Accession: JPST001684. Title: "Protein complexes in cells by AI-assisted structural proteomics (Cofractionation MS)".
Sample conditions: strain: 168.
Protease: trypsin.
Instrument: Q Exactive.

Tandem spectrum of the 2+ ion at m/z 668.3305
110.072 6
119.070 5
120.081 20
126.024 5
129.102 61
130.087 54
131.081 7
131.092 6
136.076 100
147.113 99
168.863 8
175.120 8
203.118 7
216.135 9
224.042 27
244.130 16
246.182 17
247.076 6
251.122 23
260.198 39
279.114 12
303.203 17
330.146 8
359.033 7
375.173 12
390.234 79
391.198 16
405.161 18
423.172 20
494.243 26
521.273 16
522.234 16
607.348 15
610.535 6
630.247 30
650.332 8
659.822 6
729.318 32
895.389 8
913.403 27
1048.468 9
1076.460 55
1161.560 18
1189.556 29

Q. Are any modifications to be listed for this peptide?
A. No, none to report.

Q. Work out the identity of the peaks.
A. 147.113 (y_1 +K), 260.198 (y_2 +L), 607.348 (y_5 +PSY), 630.247 (b_5), 729.318 (b_6 +V), 913.403 (b_8 +PS), 1076.460 (b_9 +Y), 1189.556 (b_10 +L), 129.102 (y_1-H2O), 130.087 (y_1-NH3), 895.389 (b_8-H2O), 1048.468 (a_9), 1161.560 (a_10), 659.822 (parent-NH3++), 136.076 (imm. Y)

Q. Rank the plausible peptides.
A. NERDDVPSYLK (confidence 99%)

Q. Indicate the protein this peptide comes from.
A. DNA methyltransferase A (dnmA, O31504), residues 222 to 232.

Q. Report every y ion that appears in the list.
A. y1, y2 and y5.

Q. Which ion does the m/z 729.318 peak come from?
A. The identity of the m/z 729.318 peak is b_6: the first 6 residues (NERDDV), charge 1+.